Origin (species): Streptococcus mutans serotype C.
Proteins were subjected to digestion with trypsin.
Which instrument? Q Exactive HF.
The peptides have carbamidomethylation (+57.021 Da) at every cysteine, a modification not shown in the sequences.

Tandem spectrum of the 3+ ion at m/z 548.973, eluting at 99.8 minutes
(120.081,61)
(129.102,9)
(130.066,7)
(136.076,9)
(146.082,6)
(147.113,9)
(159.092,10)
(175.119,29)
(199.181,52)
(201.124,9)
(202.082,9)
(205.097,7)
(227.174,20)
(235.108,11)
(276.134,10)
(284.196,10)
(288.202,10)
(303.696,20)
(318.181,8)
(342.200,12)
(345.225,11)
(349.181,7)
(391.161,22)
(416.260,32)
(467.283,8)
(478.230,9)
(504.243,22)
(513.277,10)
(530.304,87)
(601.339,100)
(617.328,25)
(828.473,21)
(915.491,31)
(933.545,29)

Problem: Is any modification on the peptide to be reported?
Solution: No modifications to list.

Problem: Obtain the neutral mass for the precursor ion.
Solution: It is 1643.897 Da, since (m/z − 1.00728) × 3 gives that value.

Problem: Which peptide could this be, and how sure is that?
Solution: LIDFQLSNLANAGIR (confidence 0.99)

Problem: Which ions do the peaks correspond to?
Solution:
m/z 120.081: immonium F
m/z 175.119: y1+
m/z 199.181: a2+
m/z 201.124: internal LS
m/z 202.082: internal SN
m/z 227.174: b2+
m/z 276.134: internal FQ
m/z 288.202: y2+
m/z 342.200: b3+
m/z 345.225: y3+
m/z 391.161: internal DFQ
m/z 416.260: y4+
m/z 504.243: internal IDFQ
m/z 513.277: y5-NH3+
m/z 530.304: y5+
m/z 601.339: y6+
m/z 617.328: b5+
m/z 828.473: y8+
m/z 915.491: y9+

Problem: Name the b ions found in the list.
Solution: b2, b3 and b5.

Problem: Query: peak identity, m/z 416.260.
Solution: m/z 416.260 corresponds to y4+, i.e. the last 4 residues (AGIR), charge 1+.

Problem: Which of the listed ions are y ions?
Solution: y1, y2, y3, y4, y5, y6, y8 and y9.